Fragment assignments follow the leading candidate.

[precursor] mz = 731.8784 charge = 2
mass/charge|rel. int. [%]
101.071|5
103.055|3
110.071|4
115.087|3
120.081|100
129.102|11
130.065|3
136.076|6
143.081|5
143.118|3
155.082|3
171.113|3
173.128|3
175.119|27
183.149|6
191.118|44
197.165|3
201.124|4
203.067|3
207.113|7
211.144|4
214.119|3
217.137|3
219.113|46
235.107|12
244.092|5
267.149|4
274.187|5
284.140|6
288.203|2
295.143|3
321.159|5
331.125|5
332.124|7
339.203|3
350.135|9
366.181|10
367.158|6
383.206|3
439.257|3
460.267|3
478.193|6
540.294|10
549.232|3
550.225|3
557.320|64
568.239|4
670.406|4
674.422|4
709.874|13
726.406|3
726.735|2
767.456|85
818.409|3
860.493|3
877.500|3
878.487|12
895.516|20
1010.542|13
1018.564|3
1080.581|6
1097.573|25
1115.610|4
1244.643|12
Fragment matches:
- y1, 175.119
- y2, 274.187
- y3, 460.267
- y4, 557.320
- y5, 670.406
- y6, 767.456
- y7, 895.516
- y8, 1010.542
- y9, 1097.573
- y10, 1244.643
- b2, 219.113
- b3, 366.181
- b5, 568.239
- y4-NH3, 540.294
- y7-NH3, 878.487
- b5-H2O, 550.225
- a2, 191.118
- internal-PI-CO, 183.149
- internal-SD, 203.067
- internal-FS-CO, 207.113
- internal-PI, 211.144
- internal-FS, 235.107
- internal-DQ, 244.092
- internal-FF-CO, 267.149
- internal-PW, 284.140
- internal-FF, 295.143
- internal-SDQ, 331.125
- internal-FSD-H2O, 332.124
- internal-QPI, 339.203
- internal-FSD, 350.135
- internal-PWV, 383.206
- internal-FSDQ, 478.193
- imm(Q), 101.071
- imm(F), 120.081
Peptide call: AFFSDQPIPWVR
Match confidence: 99%
Not ruled out: none
Error: +1.2 ppm | Intensity explained: 82% | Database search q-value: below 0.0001 | Protein: Cytochrome c (MXAN_6078, Q1CZG0) | Protein positions: 108-119 | Taxon: Myxococcus xanthus | Neutral mass: 1461.742 Da

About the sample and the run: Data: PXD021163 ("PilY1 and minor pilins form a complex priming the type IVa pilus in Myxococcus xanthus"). Species: Myxococcus xanthus DK 1622. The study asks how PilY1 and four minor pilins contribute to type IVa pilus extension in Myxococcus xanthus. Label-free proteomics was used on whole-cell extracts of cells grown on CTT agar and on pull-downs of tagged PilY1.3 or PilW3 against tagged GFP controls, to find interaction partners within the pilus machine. The peptides result from digestion with trypsin. The experiment used Q Exactive as its mass spectrometer.